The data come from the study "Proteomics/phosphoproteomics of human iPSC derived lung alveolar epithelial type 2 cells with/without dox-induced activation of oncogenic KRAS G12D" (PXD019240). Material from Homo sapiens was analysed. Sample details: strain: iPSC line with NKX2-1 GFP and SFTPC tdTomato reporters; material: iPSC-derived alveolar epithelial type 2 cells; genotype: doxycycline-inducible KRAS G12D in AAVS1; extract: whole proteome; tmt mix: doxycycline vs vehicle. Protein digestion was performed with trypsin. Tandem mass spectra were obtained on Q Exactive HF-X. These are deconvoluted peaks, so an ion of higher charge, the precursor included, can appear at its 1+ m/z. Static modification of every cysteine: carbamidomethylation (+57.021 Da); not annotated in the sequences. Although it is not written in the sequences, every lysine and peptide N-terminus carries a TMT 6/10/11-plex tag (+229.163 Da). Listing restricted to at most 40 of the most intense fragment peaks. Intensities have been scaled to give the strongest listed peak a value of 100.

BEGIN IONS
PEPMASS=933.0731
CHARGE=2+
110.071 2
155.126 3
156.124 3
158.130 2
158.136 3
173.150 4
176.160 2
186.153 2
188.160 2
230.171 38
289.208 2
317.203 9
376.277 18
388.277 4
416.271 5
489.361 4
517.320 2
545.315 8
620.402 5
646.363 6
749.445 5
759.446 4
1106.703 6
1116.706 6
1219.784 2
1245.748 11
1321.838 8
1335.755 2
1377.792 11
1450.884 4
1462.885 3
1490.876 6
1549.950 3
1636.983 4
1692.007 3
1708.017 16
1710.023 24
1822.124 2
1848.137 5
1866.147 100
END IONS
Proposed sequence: SVETLKEMIK, firm, 99%
Intensity explained: 38%
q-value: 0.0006
Organism: Homo sapiens
Peak identities:
m/z 230.171: intact tag
m/z 376.277: y1
m/z 1245.748: b7
m/z 317.203: b1
m/z 545.315: b3
m/z 646.363: b4
m/z 1106.703: y5
m/z 1116.706: b6
m/z 620.402: y3
m/z 749.445: y4
m/z 416.271: b2
m/z 489.361: y2
m/z 759.446: b5
m/z 388.277: a2
m/z 289.208: a1
m/z 1219.784: y6
m/z 517.320: a3